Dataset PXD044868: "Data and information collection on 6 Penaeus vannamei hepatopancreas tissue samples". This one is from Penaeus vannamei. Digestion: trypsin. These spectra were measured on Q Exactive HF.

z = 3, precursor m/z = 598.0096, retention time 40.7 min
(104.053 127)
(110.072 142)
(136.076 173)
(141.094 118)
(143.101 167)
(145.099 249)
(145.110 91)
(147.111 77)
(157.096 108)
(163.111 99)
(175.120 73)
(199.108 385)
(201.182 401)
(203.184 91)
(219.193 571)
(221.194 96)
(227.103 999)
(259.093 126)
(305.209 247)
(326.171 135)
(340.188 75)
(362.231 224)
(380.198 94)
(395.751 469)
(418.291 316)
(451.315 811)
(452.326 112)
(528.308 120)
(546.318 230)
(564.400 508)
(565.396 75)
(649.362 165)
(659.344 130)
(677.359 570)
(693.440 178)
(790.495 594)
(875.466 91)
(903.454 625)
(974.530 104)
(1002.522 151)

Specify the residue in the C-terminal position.
K = lysine.

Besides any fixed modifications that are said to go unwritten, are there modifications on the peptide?
Yes, this peptide has an iTRAQ 8-plex tag on the N-terminus and an iTRAQ 8-plex tag on K11.

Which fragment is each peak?
mz,ion
104.053,immonium M
199.108,int(PE-CO)
227.103,int(PE)
326.171,int(PEV)
340.188,int(PEL)
362.231,b1
395.751,y4²⁺
451.315,y1
528.308,b3-H2O
546.318,b3
564.400,y2
649.362,a4
659.344,b4-H2O
677.359,b4
693.440,y3
790.495,y4
903.454,b6
974.530,a7
1002.522,b7

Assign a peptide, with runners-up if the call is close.
1. [iTRAQ8plex]-GPSMPEVPELK[iTRAQ8plex]: 0.99

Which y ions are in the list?
y1, y2, y3 and y4.